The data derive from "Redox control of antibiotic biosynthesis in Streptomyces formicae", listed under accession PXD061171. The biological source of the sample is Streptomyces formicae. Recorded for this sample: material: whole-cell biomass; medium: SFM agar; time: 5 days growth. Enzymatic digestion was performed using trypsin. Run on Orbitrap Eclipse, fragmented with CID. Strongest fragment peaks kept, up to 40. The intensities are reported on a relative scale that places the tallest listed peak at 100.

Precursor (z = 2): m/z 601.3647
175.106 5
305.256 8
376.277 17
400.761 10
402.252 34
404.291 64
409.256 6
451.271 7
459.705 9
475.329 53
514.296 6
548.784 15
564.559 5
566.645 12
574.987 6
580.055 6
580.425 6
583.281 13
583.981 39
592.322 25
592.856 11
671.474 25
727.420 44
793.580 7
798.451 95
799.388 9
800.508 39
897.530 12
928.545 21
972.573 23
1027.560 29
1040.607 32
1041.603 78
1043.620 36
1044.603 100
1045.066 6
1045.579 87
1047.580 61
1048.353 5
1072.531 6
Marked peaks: 402.252 -> y_3, 727.420 -> y_6, 798.451 -> y_7, 404.291 -> b_1, 475.329 -> b_2, 800.508 -> b_5, 928.545 -> b_6, 592.856 -> precursor-NH3²⁺
Peptide call: (+304.21)-VAPVEQVR [confident]
Elemental formula: C47[13C]7H93N13[15N]2O15
Mass error: -0.2 ppm
Bond coverage: 4 of 7
Stretches of unproven order: P3-E5, V7-R8